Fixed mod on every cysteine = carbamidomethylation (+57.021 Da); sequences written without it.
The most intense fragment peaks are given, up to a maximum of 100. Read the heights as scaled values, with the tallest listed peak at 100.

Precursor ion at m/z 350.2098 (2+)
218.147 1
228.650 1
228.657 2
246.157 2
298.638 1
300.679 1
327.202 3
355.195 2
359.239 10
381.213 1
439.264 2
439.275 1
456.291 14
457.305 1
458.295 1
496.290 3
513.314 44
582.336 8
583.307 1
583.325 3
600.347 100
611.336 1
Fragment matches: y2 +AR = 246.157, y3 +I = 359.239, y4 +P = 456.291, y4^2 = 228.650, y5 +G = 513.314, y6 +S = 600.347, y6^2 = 300.679, y4-NH3 = 439.264, y5-NH3 = 496.290, y6-H2O = 582.336, y6-NH3 = 583.325, internal SGPI = 355.195
Putative peptide: VSGPIAR (0.99)
Chemical formula: C30H54N10O9; Share of listed intensity explained: 93%; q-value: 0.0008; Protein match: Large ribosomal subunit protein uL14 (rpl14, A0ABY6HUT2); Location: 119-125; Precursor neutral mass: 698.405 Da; Order taken from the database: A6-R7

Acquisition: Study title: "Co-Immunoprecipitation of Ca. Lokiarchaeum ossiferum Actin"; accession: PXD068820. Sample: Candidatus Lokiarchaeum ossiferum. Experimental condition: material: formaldehyde-crosslinked cell lysate; treatment: anti-Lokiactin antibody pull-down; extract: immunoprecipitation, on-bead digest. Protease: trypsin. Measurements were performed with timsTOF HT as the instrument.